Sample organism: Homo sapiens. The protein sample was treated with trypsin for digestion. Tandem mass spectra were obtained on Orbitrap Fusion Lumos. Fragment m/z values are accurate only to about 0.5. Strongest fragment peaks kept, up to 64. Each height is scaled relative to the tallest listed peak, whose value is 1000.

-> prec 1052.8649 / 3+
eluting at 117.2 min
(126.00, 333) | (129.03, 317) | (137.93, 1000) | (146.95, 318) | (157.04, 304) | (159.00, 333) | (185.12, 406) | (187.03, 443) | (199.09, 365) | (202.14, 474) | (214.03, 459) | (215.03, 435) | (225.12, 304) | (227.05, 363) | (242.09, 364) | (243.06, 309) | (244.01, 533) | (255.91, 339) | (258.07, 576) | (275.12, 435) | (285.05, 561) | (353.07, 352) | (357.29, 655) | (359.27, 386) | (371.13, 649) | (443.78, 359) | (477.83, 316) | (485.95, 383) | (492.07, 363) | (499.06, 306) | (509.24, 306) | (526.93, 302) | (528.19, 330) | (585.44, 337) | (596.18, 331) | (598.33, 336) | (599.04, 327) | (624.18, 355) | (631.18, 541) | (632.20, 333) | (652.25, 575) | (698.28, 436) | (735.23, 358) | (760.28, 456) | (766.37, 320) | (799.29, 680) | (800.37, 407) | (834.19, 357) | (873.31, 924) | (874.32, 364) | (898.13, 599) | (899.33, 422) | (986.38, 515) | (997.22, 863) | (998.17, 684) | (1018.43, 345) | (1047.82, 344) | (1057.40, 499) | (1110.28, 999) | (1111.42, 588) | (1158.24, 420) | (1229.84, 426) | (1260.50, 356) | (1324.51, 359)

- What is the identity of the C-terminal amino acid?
  Lysine (K).

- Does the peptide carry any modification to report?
  Yes, modified as follows: oxidation on M7.

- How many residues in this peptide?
  It has 29 residues.

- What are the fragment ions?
  y1 +K	146.95
y2 +Q	275.12
y5 +DQL	631.18
y6 +E	760.28
y7 +L	873.31
y8 +I	986.38
y9 +A	1057.40
y10 +T	1158.24
b2 +VN	214.03
b6	652.25
b7 +M(ox)	799.29
b12	1324.51
b7 13C	800.37
y7 13C	874.32

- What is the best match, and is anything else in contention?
  1. VNSLTHM(ox)VVIVDENSGESATAILEDQLQK 0.99